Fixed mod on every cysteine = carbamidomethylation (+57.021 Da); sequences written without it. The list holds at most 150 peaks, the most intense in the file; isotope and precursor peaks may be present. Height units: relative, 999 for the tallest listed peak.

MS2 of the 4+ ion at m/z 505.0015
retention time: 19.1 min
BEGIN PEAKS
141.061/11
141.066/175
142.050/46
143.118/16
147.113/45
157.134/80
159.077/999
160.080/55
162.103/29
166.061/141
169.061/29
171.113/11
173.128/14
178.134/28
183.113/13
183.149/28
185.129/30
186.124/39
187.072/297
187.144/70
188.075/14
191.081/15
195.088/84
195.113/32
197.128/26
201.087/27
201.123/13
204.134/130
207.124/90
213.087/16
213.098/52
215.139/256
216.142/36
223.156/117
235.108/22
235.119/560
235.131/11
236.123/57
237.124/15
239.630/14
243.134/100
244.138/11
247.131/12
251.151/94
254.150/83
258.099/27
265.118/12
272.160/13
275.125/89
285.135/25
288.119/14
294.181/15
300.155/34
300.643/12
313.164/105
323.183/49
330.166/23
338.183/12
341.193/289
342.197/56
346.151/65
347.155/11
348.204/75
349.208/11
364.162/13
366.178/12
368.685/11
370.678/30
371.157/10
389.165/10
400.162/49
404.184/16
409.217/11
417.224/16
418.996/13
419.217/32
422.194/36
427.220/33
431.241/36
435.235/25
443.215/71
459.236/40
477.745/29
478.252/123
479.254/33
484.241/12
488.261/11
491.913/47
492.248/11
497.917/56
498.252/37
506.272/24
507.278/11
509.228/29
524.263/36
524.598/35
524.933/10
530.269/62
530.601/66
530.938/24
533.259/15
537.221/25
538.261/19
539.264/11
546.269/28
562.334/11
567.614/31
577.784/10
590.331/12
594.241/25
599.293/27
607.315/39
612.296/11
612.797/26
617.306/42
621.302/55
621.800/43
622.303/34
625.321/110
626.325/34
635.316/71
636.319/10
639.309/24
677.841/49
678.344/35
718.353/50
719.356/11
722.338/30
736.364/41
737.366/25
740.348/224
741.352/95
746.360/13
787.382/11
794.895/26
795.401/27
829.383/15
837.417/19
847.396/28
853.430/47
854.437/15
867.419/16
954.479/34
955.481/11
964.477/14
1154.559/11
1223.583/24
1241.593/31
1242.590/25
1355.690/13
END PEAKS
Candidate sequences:
1. DALEPHISAETLDFHHGK (confidence 99%)
Calculated monoisotopic mass: 2015.9701 Da | Explained intensity: 77% | Bonds covered: 15 of 17 | Source protein: Superoxide dismutase (sodB, A0A289GDA0) | Residues: 13-30 | Precursor neutral mass: 2015.977 Da | Stretches of unproven order: D1-A2, A9-E10
Peak identities: 147.11 is y1 +K, 204.13 is y2 +G, 341.19 is y3 +H, 478.25 is y4 +H, 239.63 is y4^2+, 625.32 is y5 +F, 313.16 is y5^2+, 740.35 is y6 +D, 370.68 is y6^2+, 853.43 is y7 +L, 427.22 is y7^2+, 954.48 is y8 +T, 477.75 is y8^2+, 1154.56 is y10 +AE, 577.78 is y10^2+, 1241.59 is y11 +S, 621.30 is y11^2+, 677.84 is y12^2+ +I, 497.92 is y13^3+ +H, 794.90 is y14^2+ +P, 530.27 is y14^3+, 187.07 is b2 +DA, 300.16 is b3 +L, 186.12 is y2-H2O, 323.18 is y3-H2O, 722.34 is y6-H2O, 533.26 is y9-H2O^2+, 1223.58 is y11-H2O, 612.30 is y11-H2O^2+, 169.06 is b2-H2O, 159.08 is a2, 272.16 is a3, 157.13 is int. AL-CO, 173.13 is int. IS-CO, 183.11 is int. IS-H2O, 185.13 is int. AL, 187.14 is int. TL-CO, 195.09 is int. HG, 197.13 is int. TL-H2O, 201.09 is int. AE, 201.12 is int. IS, 207.12 is int. PH-CO, 215.14 is int. TL, 223.16 is int. HI-CO, 235.12 is int. PH, 243.13 is int. LE, 247.13 is int. HH-CO, 251.15 is int. HI, 275.13 is int. HH, 285.14 is int. FH, 288.12 is int. SAE, 330.17 is int. TLD, 338.18 is int. HIS, 346.15 is int. EPH-H2O, 348.20 is int. PHI, 364.16 is int. EPH, 389.17 is int. SAET, 400.16 is int. DFH, 409.22 is int. HISA, 422.19 is int. FHH, 435.24 is int. PHIS, 506.27 is int. PHISA, 537.22 is int. DFHH, 635.32 is int. PHISAE, 160.08 is a2 isotope, 188.08 is b2 isotope, 216.14 is int. TL isotope, 236.12 is int. PH isotope, 237.12 is int. PH 2nd isotope, 244.14 is int. LE isotope, 342.20 is y3 isotope, 347.16 is int. EPH-H2O isotope, 349.21 is int. PHI isotope, 479.25 is y4 isotope, 498.25 is y13^3+ isotope, 507.28 is int. PHISA isotope, 530.60 is y14^3+ isotope, 530.94 is y14^3+ 2nd isotope, 621.80 is y11^2+ isotope, 622.30 is y11^2+ 2nd isotope, 626.33 is y5 isotope, 636.32 is int. PHISAE isotope, 678.34 is y12^2+ isotope, 741.35 is y6 isotope, 795.40 is y14^2+ isotope, 854.44 is y7 isotope, 955.48 is y8 isotope, 1242.59 is y11 isotope

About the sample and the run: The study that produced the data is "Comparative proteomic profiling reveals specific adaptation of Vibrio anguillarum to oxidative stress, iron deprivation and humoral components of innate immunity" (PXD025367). Species sampled: Vibrio anguillarum. Proteins were proteolysed with trypsin. Mass spectrometer Q Exactive, fragmentation HCD.